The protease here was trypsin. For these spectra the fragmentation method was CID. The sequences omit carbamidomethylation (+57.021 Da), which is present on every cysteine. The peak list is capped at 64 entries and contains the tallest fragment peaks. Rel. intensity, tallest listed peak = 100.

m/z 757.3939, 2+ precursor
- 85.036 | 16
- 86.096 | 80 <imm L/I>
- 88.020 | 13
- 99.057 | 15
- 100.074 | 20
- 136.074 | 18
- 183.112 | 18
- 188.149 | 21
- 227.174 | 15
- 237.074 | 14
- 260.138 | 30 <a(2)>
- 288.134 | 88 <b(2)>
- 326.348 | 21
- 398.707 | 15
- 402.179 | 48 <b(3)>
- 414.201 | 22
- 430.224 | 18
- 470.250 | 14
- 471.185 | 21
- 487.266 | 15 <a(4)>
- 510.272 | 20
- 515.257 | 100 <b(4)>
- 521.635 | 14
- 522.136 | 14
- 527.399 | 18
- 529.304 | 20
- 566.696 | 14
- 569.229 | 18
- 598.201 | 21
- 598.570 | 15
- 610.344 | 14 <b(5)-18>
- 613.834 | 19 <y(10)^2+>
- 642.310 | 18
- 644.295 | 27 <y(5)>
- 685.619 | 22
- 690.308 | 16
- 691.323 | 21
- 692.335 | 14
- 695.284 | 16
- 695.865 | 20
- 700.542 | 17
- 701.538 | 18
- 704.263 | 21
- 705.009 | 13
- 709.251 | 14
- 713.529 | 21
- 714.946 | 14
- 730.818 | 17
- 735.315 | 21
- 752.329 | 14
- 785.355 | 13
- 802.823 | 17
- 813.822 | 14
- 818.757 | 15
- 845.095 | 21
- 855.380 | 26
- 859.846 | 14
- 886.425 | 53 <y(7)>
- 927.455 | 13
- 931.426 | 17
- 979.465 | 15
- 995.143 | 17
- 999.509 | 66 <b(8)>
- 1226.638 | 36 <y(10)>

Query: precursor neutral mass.
The value is 1512.773 Da, the product of (m/z − 1.00728) and 2.

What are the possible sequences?
1) TWNLLELEPNER, high, 90%

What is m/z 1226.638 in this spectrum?
Ion y(10) is the peak at m/z 1226.638: the last 10 residues (NLLELEPNER), charge 1+.

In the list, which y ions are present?
y5, y7 and y10.

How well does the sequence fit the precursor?
Calculated m/z 757.3859 implies an error of +10.6 ppm.